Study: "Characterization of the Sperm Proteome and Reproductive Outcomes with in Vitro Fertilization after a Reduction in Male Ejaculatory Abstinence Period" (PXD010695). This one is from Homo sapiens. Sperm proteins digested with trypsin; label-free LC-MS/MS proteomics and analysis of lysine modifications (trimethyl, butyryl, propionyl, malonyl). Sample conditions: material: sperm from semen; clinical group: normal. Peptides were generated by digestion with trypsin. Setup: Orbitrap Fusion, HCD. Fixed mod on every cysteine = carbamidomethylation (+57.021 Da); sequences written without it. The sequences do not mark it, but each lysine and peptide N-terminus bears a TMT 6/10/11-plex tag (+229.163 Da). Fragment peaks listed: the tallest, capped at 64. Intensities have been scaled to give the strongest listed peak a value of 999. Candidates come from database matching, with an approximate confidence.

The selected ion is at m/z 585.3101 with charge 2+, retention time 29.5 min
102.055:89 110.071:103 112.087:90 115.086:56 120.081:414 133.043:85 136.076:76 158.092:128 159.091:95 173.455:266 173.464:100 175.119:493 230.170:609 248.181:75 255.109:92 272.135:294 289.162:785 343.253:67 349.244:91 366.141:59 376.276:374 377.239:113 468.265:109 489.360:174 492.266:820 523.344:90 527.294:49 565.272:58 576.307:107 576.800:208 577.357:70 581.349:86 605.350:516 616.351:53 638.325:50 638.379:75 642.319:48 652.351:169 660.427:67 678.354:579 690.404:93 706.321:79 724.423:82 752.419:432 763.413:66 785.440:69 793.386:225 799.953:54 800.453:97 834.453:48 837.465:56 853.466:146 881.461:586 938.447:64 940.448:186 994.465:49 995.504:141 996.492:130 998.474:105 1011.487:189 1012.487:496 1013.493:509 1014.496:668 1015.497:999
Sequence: FDLFENR
How sure: 99%
Chemical formula: C51[13C]4H81N12[15N]O15 | Mass error: -2.0 ppm | Intensity explained: 53% | Backbone bonds with an ion: 6 of 6 | Neutral mass: 1168.606 Da | Peptide ends: one end was not made by the enzyme
What each peak is: y1 +R at 175.119 | y2 +N at 289.162 | y4 +FE at 565.272 | y5 +L at 678.354 | y6 +D at 793.386 | b1 +F at 377.239 | b2 +D at 492.266 | b3 +L at 605.350 | b4 +F at 752.419 | b5 +E at 881.461 | b6 +N at 995.504 | y1-NH3 at 158.092 | y2-NH3 at 272.135 | a1 at 349.244 | a3 at 577.357 | a4 at 724.423 | a5 at 853.466 | prec-H2O++ at 576.307 | prec-NH3++ at 576.800 | immonium E at 102.055 | immonium R-NH3 at 112.087 | immonium F at 120.081 | cleaved tag at 230.170